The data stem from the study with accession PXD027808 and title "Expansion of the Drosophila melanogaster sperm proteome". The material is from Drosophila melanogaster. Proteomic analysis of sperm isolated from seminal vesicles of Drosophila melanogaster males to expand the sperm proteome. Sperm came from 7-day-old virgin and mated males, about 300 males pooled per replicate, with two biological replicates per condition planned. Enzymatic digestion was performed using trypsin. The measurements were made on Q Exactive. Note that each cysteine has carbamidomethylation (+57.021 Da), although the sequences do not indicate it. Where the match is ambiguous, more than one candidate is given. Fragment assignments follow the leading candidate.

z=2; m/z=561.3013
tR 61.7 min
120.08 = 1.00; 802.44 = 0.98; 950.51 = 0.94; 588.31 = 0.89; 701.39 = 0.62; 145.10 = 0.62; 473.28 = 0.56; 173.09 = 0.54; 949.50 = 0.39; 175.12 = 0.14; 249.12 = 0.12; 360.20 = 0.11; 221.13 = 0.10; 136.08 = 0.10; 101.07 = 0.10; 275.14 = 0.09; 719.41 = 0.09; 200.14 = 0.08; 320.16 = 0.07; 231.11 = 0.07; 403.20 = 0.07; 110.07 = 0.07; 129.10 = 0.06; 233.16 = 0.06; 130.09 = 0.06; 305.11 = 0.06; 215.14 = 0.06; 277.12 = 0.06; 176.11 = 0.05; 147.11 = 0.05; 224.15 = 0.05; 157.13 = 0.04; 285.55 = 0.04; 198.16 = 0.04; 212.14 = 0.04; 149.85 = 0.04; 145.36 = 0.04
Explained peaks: 175.12: y1+ +R | 360.20: y3+ +AN | 473.28: y4+ +I | 588.31: y5+ +D | 701.39: y6+ +I | 802.44: y7+ +T | 173.09: b2+ +TA | 320.16: b3+ +F | 403.20: b4-H2O+ | 145.10: a2+ | 215.14: int. TI | 221.13: int. FT-CO | 231.11: int. FT-H2O | 249.12: int. FT | 120.08: immonium F
Putative IDs: {"TAFTIDIANR": 0.99}
Error: +0.3 ppm | Intensity explained: 70% | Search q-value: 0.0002 | Source protein: Male fertility factor kl5 (kl-5, Q5LJN5) | Order not fixed by the main ion series: T1-A2, A8-N9